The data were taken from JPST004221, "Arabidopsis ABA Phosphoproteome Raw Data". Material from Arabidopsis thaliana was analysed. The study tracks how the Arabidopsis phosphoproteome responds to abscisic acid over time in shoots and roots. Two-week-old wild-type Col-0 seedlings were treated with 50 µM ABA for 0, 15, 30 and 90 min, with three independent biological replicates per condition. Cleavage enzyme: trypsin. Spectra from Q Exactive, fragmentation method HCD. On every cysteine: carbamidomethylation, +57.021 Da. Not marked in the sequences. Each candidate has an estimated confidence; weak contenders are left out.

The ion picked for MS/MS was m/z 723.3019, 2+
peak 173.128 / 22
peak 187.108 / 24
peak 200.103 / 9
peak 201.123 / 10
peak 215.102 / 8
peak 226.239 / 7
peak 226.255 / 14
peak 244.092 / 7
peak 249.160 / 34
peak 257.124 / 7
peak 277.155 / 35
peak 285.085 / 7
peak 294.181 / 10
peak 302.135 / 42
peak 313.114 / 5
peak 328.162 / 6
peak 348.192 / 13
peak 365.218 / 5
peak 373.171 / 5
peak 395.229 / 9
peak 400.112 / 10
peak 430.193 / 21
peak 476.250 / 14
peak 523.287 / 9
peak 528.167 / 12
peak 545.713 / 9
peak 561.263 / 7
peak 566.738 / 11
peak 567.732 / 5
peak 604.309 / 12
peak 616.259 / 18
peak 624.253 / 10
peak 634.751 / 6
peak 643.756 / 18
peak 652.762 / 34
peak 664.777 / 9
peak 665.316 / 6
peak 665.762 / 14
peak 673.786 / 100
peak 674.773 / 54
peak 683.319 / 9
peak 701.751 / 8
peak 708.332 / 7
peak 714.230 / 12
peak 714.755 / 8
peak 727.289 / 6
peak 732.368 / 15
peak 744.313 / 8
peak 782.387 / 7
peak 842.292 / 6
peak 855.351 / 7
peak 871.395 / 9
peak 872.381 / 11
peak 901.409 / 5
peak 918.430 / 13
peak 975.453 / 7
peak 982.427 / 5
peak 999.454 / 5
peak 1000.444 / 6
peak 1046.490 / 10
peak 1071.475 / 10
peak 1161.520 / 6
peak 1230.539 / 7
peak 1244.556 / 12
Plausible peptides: {"YLAQQQGEGADS[Phospho]V": 0.99}
Modified residues: phosphorylation on S12 | Precursor error: +1.4 ppm | Matched intensity: 45% | Cleavages seen: 9 of 12
Annotation: y2-98 (187.108), int. AQ (200.103), int. GEG (244.092), a2 (249.160), int. QQ (257.124), b2 (277.155), y2 (285.085), y3-98 (302.135), int. AQQ (328.162), b3 (348.192), y4-98 (373.171), y3 (400.112), y5-98 (430.193), b4 (476.250), y5 (528.167), b5 (604.309), y7-98 (616.259), y7 (714.230), b6 (732.368), y8-98 (744.313), y8 (842.292), y9-98 (872.381), b8-17 (901.409), b8 (918.430), b9 (975.453), b10 (1046.490), y11-98 (1071.475), b11 (1161.520), b12-98 (1230.539)
Probably mixed in: SISSAQYFGDQNK, 2+, precursor 722.84. Ions: b2 (201.123), y5 (561.263), y6 (708.332), y7 (871.395), y8 (999.454), y11 (1244.556)